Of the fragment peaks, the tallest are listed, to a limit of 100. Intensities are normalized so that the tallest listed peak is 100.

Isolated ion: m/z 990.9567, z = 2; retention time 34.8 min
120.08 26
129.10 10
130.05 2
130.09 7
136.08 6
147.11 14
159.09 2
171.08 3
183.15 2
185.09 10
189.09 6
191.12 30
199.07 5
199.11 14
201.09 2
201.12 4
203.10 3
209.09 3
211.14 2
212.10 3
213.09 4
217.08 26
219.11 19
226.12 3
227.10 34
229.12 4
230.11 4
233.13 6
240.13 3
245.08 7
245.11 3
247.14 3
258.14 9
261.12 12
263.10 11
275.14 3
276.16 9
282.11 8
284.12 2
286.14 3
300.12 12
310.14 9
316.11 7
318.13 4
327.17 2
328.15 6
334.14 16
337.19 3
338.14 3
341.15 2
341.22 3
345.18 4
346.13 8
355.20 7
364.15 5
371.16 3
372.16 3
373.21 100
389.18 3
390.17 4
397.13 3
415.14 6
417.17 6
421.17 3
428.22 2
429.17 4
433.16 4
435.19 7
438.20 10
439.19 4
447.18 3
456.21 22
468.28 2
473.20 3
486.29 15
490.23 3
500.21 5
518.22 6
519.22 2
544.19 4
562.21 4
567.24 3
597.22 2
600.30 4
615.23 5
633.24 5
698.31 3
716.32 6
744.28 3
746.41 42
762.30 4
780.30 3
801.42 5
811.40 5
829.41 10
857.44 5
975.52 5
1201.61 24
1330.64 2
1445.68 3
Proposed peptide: AFDTTDEPETQPYLPEK
Match probability: 0.99
Alternative assignments: none
Modified residues: none; Calculated monoisotopic mass: 1979.9000 Da; Error: -0.6 ppm; Intensity explained: 76%; Bonds covered: 12 of 16; From protein: asparagine synthase (glutamine-hydrolyzing) (AA0117_g5432, A0A177DEG4)
Peak assignments:
y1 147.11
y2 276.16
y3 373.21
y4 486.29
y6 746.41
y8 975.52
y10 1201.61
y11 1330.64
y12 1445.68
b2 219.11
b3 334.14
b4 435.19
b7 780.30
y1-H2O 129.10
y1-NH3 130.09
y2-H2O 258.14
y3-H2O 355.20
y4-H2O 468.28
y7-NH3 857.44
b5-H2O 518.22
b7-H2O 762.30
a2 191.12
internal LP-CO 183.15
internal TT-H2O 185.09
internal DT-CO 189.09
internal DT-H2O 199.07
internal EP-CO 199.11
internal TT 203.10
internal EP-H2O 209.09
internal LP 211.14
internal TQ-H2O 212.10
internal DT 217.08
internal QP 226.12
internal EP 227.10
internal TQ 230.11
internal PY-CO 233.13
internal DE 245.08
internal PY 261.12
internal FD 263.10
internal DTT-H2O 300.12
internal PET-H2O 310.14
internal DTT 318.13
internal TQP 327.17
internal PET 328.15
internal FDT 364.15
internal QPY 389.18
internal DTTD 433.16
internal PETQ 456.21
internal TQPY 490.23
internal PYLPE 600.30
internal PETQPY 716.32
imm F 120.08
imm Y 136.08

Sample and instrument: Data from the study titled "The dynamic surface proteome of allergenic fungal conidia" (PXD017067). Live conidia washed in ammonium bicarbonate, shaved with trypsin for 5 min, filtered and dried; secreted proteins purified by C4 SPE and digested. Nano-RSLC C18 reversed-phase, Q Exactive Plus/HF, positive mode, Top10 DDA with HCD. Recorded for this sample: organism: Alternaria alternata; material: resting conidia. The protease here was trypsin.